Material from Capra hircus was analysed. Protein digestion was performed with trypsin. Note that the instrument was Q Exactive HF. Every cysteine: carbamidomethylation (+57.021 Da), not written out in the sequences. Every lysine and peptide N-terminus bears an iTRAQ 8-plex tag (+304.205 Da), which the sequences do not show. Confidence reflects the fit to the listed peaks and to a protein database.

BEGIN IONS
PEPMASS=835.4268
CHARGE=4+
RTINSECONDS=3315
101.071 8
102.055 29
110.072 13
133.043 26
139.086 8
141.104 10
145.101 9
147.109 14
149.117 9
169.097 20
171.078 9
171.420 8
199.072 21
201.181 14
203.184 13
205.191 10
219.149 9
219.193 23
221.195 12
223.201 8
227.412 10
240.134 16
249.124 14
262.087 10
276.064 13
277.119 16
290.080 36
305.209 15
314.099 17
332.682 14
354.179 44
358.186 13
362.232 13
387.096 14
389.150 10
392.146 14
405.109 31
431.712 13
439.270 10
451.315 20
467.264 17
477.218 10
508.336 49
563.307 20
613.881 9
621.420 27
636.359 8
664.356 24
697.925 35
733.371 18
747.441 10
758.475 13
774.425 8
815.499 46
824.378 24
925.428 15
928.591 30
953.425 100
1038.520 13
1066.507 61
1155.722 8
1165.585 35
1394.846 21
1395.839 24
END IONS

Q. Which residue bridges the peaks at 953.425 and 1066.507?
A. The separation is 113.082, consistent with leucine or isoleucine (L/I) at residue mass 113.084.

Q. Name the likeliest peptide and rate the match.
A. GSNTCELVFEDCEVPAANILGHLGK
Confidence: very high

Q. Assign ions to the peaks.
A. 102.055 is imm. E | 110.072 is imm. H | 133.043 is imm. C(cam) | 169.097 is int PA | 240.134 is int PAA | 249.124 is int FE-CO | 262.087 is int TC | 276.064 is int DC | 277.119 is int FE | 290.080 is int CE | 305.209 is tag ion | 362.232 is b1 | 389.150 is int CEV | 392.146 is int FED | 451.315 is y1 | 508.336 is y2 | 563.307 is b3 | 613.881 is y9++ | 621.420 is y3 | 636.359 is a4 | 664.356 is b4 | 697.925 is y11++ | 758.475 is y4 | 815.499 is y5 | 824.378 is b5 | 925.428 is a6 | 928.591 is y6 | 953.425 is b6 | 1038.520 is a7 | 1066.507 is b7 | 1155.722 is y8 | 1165.585 is b8 | 1394.846 is y11 | 1395.839 is y11 M+1